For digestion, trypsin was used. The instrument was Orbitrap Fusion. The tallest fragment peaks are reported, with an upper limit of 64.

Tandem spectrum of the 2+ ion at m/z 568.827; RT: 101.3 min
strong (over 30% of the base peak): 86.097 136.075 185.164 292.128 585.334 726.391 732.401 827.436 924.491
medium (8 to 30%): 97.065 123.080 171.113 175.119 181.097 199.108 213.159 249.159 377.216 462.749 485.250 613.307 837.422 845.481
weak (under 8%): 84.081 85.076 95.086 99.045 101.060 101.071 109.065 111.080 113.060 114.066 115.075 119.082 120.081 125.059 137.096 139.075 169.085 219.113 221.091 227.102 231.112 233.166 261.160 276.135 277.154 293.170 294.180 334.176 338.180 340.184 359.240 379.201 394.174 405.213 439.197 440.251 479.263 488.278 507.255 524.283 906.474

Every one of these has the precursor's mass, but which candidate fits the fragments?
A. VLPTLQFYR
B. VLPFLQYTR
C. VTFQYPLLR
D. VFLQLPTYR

Select A (VLPTLQFYR).

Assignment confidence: 99%
Ions assigned: {"175.119": "y1", "338.180": "y2", "485.250": "y3", "613.307": "y4", "726.391": "y5", "827.436": "y6", "924.491": "y7", "462.749": "y7 2+", "213.159": "b2", "405.213": "y6-H2O 2+", "906.474": "y7-H2O", "185.164": "a2", "171.113": "internal-PT-CO", "181.097": "internal-PT-H2O", "199.108": "internal-PT", "276.135": "internal-QF", "439.197": "internal-QFY", "440.251": "internal-PTLQ", "86.097": "imm. L/I", "101.071": "imm. Q", "120.081": "imm. F", "136.075": "imm. Y"}